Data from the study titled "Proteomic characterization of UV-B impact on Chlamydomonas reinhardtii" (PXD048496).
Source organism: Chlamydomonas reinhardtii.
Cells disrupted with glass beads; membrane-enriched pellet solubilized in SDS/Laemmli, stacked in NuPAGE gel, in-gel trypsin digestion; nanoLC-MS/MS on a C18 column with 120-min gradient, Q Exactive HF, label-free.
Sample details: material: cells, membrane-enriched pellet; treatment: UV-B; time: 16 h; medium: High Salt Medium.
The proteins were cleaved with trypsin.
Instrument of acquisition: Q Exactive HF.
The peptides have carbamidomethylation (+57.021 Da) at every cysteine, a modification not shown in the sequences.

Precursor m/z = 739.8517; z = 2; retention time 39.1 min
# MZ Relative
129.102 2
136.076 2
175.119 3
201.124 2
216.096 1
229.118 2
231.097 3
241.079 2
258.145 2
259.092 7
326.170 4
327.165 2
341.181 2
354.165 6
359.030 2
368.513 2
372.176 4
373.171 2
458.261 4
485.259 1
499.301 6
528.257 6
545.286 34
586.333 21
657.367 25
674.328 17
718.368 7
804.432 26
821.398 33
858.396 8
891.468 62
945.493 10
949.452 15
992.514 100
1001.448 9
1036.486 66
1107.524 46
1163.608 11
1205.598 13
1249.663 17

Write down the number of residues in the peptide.
12 residues long.

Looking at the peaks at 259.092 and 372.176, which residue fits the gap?
A gap of 113.084 fits leucine or isoleucine (L/I), residue mass 113.084.

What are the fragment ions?
y1 175.12; int SQ 216.10; a2 231.10; b2-H2O 241.08; b2 259.09; b3-H2O 354.17; b3 372.18; y4-NH3 528.26; y4 545.29; y5 674.33; y6 821.40; y7 949.45; y8 1036.49; y9 1107.52

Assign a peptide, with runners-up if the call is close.
* EELASQFEPLCR | 0.99
Probable co-eluting peptide: LDSGLTSFASGPAVR (2+), giving b2 229.12; b4 373.17; y5 499.30; y6 586.33; y7 657.37; y8 804.43; y9 891.47; y10 992.51